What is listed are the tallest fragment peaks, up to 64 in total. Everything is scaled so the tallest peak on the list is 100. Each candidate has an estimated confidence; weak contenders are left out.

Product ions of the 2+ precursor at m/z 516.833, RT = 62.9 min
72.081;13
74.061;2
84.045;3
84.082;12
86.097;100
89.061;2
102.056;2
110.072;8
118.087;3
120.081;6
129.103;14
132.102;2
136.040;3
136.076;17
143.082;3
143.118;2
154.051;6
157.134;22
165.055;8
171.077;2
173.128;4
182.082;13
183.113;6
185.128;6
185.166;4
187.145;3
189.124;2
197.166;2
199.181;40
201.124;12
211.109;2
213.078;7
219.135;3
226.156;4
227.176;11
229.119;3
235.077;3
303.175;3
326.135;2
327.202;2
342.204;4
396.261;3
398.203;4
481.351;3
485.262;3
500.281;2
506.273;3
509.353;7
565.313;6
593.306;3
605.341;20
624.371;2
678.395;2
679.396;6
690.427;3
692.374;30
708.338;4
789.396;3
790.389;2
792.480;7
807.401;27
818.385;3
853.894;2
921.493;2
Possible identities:
- KLLIGAYRV (0.85)
PTMs: none | Chemical formula: C49H85N13O11 | Monoisotopic mass: 1031.6492 Da | Explained intensity: 30% | Bond coverage: 3 of 8 | Organism: Homo sapiens
Matched peaks: 72.081 imm(V), 84.082 imm(K-NH3), 86.097 imm(L/I), 118.087 y1, 136.076 imm(Y), 565.313 y5, 678.395 y6

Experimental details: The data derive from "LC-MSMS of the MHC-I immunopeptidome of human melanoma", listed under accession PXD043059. The analysed material came from Homo sapiens. Recorded for this sample: extract: MHC class I immunoprecipitated peptides. The experiment did not involve protease digestion of the sample. Spectra were acquired on orbitrap.